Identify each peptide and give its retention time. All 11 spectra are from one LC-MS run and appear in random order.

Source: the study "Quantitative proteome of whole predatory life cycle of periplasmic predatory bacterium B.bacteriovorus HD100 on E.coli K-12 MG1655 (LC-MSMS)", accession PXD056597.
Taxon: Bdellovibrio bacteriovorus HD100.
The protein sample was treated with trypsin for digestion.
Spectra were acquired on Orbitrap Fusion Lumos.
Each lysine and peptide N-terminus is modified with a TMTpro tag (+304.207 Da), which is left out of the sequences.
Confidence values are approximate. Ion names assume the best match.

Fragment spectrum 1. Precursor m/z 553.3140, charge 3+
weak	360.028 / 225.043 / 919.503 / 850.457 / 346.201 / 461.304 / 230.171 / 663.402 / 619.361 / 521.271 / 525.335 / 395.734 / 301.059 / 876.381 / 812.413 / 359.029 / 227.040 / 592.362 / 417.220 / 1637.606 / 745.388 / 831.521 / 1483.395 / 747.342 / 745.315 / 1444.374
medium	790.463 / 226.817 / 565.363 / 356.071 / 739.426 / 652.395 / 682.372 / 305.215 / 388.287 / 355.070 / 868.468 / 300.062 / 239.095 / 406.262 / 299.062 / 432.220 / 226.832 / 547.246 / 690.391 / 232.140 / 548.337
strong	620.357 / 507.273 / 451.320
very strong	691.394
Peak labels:
b4+	691.39
b3+	620.36
b2+	507.27
y1+	451.32
b5+	790.46
y2+	565.36
y4+	739.43
y3+	652.40
intact tag	305.22
y5+	868.47
y2-NH3+	548.34
b6+	919.50
y5-H2O+	850.46
a4+	663.40
a3+	592.36
Ranking:
1) SDIAVESSNK [99%]
Probable second peptide in the scan: TFEVNNTDAEGR, 3+, precursor 552.94. Ions: y2+ 232.14, y4+ 432.22, y5+ 547.25, b3+ 682.37, y8+ 876.38
Elution time: 46.4 minutes

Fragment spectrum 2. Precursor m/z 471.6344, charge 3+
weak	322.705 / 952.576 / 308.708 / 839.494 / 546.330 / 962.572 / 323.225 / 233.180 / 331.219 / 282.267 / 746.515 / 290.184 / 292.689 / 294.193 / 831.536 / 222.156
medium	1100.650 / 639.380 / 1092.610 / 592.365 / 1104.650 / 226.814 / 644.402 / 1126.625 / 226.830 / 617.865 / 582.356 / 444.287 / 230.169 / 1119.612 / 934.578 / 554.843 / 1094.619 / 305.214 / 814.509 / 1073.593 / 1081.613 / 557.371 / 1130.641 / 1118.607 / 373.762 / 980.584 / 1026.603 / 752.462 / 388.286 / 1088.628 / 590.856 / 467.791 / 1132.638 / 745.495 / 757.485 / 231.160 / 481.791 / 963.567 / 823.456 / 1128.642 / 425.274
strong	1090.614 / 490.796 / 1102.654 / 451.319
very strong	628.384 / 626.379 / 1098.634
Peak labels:
y1+	451.32
y3+	639.38
b3-NH3+	644.40
y2+	582.36
y6-H2O+	934.58
intact tag	305.21
b5-NH3+	814.51
b2-NH3+	557.37
y4+	752.46
y6-H2O++	467.79
b4-NH3+	757.49
b1++	231.16
b6++	481.79
b3-NH3++	322.71
y6+	952.58
y5+	839.49
b6+	962.57
b3++	331.22
b5+	831.54
Ranking:
1) RISLGMK [99%]
Elution time: 56.2 minutes

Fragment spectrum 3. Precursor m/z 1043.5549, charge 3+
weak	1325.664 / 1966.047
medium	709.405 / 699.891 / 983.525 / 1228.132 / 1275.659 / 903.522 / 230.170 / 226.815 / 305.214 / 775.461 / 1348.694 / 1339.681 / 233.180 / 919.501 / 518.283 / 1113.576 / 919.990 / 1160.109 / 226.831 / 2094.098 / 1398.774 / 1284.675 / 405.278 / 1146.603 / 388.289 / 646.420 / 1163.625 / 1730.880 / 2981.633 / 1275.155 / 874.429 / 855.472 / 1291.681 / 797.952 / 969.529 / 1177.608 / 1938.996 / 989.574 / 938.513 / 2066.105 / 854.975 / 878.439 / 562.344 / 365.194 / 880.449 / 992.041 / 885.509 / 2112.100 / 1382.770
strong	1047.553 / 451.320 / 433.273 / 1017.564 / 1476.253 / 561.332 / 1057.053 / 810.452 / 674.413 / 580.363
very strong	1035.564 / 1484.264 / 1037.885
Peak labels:
y6+	1035.56
precursor-NH3+++	1037.89
b15++	1047.55
y1+	451.32
b1+	433.27
b6+	1017.56
b2+	561.33
y4+	810.45
b3+	674.41
y2+	580.36
y3+	709.41
b9++	699.89
b14++	983.53
y18++	1228.13
y19-H2O++	1275.66
b5+	903.52
intact tag	305.21
b4+	775.46
y20++	1348.69
b20++	1339.68
b13++	919.50
y6++	518.28
y16++	1113.58
b17++	1160.11
b15+	2094.10
b9+	1398.77
y19++	1284.68
a1+	405.28
y7-NH3+	1146.60
a3+	646.42
y7+	1163.63
y12+	1730.88
b19++	1275.16
b12++ 13C	855.47
y8+	1291.68
b11++	797.95
y17++	1177.61
a6+	989.57
y5+	938.51
a15+	2066.11
b12++	854.98
b5-H2O+	885.51
y15+	2112.10
b14+	1966.05
Ranking:
1) QQITQNPQRPVNEQQPQTEEK [99%]
Elution time: 40.2 minutes

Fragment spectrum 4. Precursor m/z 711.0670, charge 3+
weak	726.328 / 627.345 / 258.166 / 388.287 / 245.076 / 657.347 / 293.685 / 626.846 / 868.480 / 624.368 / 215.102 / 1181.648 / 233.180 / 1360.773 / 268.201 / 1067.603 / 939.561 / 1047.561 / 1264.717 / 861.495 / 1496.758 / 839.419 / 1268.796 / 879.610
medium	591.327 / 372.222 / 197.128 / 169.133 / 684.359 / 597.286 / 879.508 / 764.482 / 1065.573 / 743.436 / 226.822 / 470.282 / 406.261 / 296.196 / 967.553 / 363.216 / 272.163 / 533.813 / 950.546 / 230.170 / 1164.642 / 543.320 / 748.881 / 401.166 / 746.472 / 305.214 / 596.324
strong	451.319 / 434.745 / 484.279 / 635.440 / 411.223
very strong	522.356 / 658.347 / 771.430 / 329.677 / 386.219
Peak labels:
y2+	522.36
b3+	658.35
b4+	771.43
b3++	329.68
b4++	386.22
y1+	451.32
b5++	434.75
b6++	484.28
y3+	635.44
internal PVVD	411.22
b8++	591.33
internal PV	197.13
internal PV-CO	169.13
b10++	684.36
internal PVVDAD	597.29
y5+	879.51
y4+	764.48
y7+	1065.57
a4+	743.44
b1+	406.26
internal PVV	296.20
b6+	967.55
b2++	272.16
b7++	533.81
y6+	950.55
y8+	1164.64
b2+	543.32
b11++	748.88
internal VDAD	401.17
y4-H2O+	746.47
intact tag	305.21
b9++ 13C	627.35
internal DE	245.08
b9++	626.85
b5+	868.48
internal VD	215.10
b8+	1181.65
y10+	1360.77
a6+	939.56
y7-H2O+	1047.56
y5-H2O+	861.50
b11+	1496.76
Ranking:
1) THDIPVVDADEIAK [99%]
Elution time: 64.1 minutes

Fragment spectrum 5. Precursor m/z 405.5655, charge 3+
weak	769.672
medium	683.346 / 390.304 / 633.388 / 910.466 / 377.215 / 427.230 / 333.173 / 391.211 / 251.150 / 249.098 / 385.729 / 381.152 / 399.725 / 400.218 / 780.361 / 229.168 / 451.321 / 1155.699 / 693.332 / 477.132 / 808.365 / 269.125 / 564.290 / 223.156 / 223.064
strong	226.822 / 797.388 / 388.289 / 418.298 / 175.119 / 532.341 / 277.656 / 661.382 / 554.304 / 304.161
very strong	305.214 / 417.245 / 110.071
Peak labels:
intact tag	305.21
y3+	417.25
immonium H	110.07
y6+	797.39
b1+	418.30
y1+	175.12
b2+	532.34
y4++	277.66
b3+	661.38
y4+	554.30
y2+	304.16
y5+	683.35
a1+	390.30
a3+	633.39
y5-H2O++	333.17
b4-NH3++	391.21
internal HI	251.15
internal NEH	381.15
b4++	399.73
y3-NH3+	400.22
y6-NH3+	780.36
internal HI-CO	223.16
Ranking:
1) LNEHIER [99%]
Elution time: 36.5 minutes

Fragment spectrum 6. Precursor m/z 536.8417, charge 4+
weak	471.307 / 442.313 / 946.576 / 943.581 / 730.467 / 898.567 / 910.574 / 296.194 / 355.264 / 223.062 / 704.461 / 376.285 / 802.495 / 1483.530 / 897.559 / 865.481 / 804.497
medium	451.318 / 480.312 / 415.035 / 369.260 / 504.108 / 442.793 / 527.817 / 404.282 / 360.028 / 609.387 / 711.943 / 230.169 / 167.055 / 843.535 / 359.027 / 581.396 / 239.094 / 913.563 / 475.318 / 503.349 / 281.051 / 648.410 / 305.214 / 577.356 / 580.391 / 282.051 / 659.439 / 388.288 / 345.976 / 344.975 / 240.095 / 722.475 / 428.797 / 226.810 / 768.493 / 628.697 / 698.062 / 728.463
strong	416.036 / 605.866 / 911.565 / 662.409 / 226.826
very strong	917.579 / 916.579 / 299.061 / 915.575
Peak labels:
b6++	605.87
b7++	662.41
y1+	451.32
b4++	527.82
y3+	609.39
b8++	711.94
intact tag	305.21
b5++	577.36
y4+	722.48
y3-H2O++	296.19
y4-H2O+	704.46
Ranking:
1) TTDKVGLVIGTK [99%]
Elution time: 66.8 minutes

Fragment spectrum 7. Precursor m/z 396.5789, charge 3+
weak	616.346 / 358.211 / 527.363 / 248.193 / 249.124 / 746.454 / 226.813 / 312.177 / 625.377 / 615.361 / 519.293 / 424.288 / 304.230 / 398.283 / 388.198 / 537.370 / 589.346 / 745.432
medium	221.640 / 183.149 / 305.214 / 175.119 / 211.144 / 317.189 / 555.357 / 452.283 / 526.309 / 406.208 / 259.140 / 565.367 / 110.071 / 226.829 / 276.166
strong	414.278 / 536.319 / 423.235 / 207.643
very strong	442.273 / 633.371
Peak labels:
b1+	442.27
y5+	633.37
a1+	414.28
y4+	536.32
y3+	423.24
b1++	221.64
internal LP-CO	183.15
intact tag	305.21
y1+	175.12
internal LP	211.14
y5++	317.19
b2+	555.36
y3-NH3+	406.21
y2-NH3+	259.14
immonium H	110.07
y2+	276.17
y5-NH3+	616.35
internal PLF	358.21
a2+	527.36
internal FT	249.12
y6+	746.45
y5-H2O+	615.36
y4-NH3+	519.29
Ranking:
1) HLPLFTR [99%]
Elution time: 61.2 minutes

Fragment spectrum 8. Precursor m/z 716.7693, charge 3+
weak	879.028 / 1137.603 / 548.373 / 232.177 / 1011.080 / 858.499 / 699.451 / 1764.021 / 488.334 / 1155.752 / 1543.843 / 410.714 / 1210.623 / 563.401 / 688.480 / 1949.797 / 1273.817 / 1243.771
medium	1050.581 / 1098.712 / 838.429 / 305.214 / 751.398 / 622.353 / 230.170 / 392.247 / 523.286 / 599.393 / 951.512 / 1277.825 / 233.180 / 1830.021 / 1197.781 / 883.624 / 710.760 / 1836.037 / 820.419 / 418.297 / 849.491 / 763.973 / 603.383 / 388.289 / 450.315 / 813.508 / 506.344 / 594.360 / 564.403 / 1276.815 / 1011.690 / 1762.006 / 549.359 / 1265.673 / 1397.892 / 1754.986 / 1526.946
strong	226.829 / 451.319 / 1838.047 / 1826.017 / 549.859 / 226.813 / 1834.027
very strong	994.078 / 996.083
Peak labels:
y1+	451.32
y4++	549.86
b7+	1050.58
y4+	1098.71
b5+	838.43
intact tag	305.21
b4+	751.40
b3+	622.35
b1+	392.25
b2+	523.29
y5++	599.39
b6+	951.51
y5+	1197.78
y2+	883.62
precursor-H2O+++	710.76
b5-H2O+	820.42
b10++	849.49
y8++	763.97
y9++	813.51
y3++	506.34
a3+	594.36
b9+	1265.67
y7+	1397.89
y8+	1526.95
y10++	879.03
y7++	699.45
Ranking:
1) SMVESLVSQKK [99%]
Elution time: 69.0 minutes

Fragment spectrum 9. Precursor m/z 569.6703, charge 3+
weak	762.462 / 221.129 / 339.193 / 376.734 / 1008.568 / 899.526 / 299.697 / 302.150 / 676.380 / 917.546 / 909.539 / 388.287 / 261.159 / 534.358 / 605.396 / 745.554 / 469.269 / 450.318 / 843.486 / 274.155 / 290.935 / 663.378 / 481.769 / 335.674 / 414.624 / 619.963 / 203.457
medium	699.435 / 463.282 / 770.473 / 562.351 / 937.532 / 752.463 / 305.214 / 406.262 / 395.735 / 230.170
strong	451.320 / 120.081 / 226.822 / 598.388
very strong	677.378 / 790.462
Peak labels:
b4+	677.38
b5+	790.46
y1+	451.32
immonium F	120.08
y2+	598.39
y3+	699.44
b2+	463.28
y4+	770.47
b3+	562.35
b6+	937.53
y4-H2O+	752.46
intact tag	305.21
b1+	406.26
a5+	762.46
y4-H2O++	376.73
b7+	1008.57
y5-H2O+	899.53
y2++	299.70
y5+	917.55
a6+	909.54
internal LF	261.16
a3+	534.36
Ranking:
1) TGVDLFATFK [99%]
Elution time: 85.8 minutes

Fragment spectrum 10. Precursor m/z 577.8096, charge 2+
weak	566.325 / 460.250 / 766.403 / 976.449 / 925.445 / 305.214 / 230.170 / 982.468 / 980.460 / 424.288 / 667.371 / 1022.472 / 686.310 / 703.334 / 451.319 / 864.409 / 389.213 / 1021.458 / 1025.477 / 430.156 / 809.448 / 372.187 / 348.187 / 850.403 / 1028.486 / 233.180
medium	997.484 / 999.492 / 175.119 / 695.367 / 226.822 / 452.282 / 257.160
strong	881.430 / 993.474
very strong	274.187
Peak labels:
y2+	274.19
b5+	881.43
y1+	175.12
b3+	695.37
b1+	452.28
y2-NH3+	257.16
b2+	566.33
y4+	460.25
b4+	766.40
intact tag	305.21
a1+	424.29
a3+	667.37
y6-NH3+	686.31
y6+	703.33
b5-NH3+	864.41
y3+	389.21
internal NEAD	430.16
y3-NH3+	372.19
Ranking:
1) FNEADVR [99%]
Elution time: 45.8 minutes

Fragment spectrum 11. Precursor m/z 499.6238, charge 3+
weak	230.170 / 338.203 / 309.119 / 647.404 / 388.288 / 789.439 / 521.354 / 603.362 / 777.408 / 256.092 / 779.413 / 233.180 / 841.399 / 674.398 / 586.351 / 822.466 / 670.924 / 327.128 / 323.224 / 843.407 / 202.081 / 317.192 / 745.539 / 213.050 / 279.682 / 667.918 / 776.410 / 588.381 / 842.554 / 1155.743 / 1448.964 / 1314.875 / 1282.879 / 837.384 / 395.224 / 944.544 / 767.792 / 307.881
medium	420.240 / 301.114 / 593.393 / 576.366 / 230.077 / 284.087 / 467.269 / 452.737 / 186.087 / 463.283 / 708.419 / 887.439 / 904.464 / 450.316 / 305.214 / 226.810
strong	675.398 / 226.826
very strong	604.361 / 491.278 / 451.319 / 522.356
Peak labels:
b3+	604.36
b2+	491.28
y1+	451.32
y2+	522.36
b4+	675.40
b1+	420.24
internal AND	301.11
y3+	593.39
a3+	576.37
internal ND	230.08
internal AN	186.09
a2+	463.28
y4+	708.42
b6-NH3+	887.44
b6+	904.46
intact tag	305.21
a4+	647.40
b5+	789.44
b3-H2O+	586.35
y5+	822.47
internal ND-CO	202.08
Ranking:
1) DAIANDAAK [99%]
Elution time: 44.8 minutes